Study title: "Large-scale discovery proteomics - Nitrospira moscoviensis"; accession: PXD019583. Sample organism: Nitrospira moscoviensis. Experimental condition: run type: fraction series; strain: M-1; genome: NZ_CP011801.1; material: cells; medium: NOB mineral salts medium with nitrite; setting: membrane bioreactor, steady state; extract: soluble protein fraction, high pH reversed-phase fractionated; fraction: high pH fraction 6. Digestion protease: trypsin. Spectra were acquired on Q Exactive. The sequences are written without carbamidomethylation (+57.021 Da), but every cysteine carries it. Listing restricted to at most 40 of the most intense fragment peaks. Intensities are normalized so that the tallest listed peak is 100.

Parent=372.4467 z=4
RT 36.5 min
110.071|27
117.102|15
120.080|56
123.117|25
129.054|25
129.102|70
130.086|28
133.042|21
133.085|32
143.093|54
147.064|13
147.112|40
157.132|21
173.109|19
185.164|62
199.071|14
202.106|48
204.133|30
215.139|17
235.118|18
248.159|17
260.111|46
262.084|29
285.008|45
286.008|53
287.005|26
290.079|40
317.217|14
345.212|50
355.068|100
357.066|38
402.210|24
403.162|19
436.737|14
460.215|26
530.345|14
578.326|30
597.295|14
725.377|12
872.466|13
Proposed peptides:
  LVCELFKDHPTK (probable, 90%)
Monoisotopic mass: 1485.7650 Da
Precursor error: -4.9 ppm
Share of listed intensity explained: 36%
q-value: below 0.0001
Protein: Putative 2-oxoglutarate-Fe(II) oxygenase superfamily (NITMOv2_0492, A0A0K2G7K3)
Peak annotations: imm H = 110.071; imm F = 120.080; y1-H2O = 129.102; y1-NH3 = 130.086; imm C(cam) = 133.042; y1 = 147.112; y3++ = 173.109; a2 = 185.164; y2 = 248.159; y3 = 345.212; CEL internal = 403.162; y7++ = 436.737; y5 = 597.295; y7 = 872.466